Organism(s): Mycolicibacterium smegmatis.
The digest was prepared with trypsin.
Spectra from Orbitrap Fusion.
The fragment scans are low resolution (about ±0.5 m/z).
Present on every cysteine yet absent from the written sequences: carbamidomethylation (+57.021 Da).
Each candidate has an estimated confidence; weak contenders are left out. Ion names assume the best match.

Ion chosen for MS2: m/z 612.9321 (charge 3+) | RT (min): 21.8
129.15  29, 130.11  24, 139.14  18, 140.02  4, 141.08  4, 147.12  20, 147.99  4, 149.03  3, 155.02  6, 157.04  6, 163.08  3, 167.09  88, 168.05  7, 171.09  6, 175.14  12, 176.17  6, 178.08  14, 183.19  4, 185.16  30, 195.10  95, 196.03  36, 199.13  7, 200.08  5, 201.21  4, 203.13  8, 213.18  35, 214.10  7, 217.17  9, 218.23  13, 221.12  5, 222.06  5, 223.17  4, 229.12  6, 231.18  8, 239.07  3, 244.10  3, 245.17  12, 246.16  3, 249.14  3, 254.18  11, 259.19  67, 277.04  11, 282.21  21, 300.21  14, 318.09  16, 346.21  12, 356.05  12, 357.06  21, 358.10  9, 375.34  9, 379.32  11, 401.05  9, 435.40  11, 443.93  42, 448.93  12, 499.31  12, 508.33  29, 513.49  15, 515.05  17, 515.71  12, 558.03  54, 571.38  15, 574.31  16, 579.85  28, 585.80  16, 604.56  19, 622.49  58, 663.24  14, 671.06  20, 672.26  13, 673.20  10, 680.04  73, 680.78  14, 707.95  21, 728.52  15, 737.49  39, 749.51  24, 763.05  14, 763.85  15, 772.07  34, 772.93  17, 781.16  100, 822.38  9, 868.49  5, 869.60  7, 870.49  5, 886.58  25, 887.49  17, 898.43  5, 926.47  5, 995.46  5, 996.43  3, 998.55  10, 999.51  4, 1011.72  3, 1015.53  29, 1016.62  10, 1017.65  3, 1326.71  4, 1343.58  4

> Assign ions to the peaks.
147.12 y1 +K; 218.23 y2 +A; 167.09 y3++ +N; 749.51 y6 +NRF; 375.34 y6++; 886.58 y7 +H; 443.93 y7++; 1015.53 y8 +E; 508.33 y8++; 558.03 y9++ +V; 622.49 y10++ +E; 737.49 y12++ +DD; 781.16 y13++ +S; 277.04 b2 +EM(+15.99); 822.38 b7; 129.15 y1-H2O; 728.52 y12-H2O++; 772.07 y13-H2O++; 259.19 b2-H2O; 346.21 b3-H2O; 249.14 a2; 671.06 b11-H2O++ or y11-H2O++; 680.04 y11++ or b11++; 887.49 y7 isotope; 1016.62 y8 isotope

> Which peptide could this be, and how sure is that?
{"EM(+15.99)SDDEVEHNRFNAK": "near certain, 99%"}

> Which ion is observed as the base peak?
m/z: 781.16 | Ion: y13++ | Description: the last 13 residues (SDDEVEHNRFNAK), charge 2+

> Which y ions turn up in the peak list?
y1, y2, y3, y6, y7, y8, y9, y10, y12 and y13.

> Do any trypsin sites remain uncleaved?
Number missed: 1, directly after R11.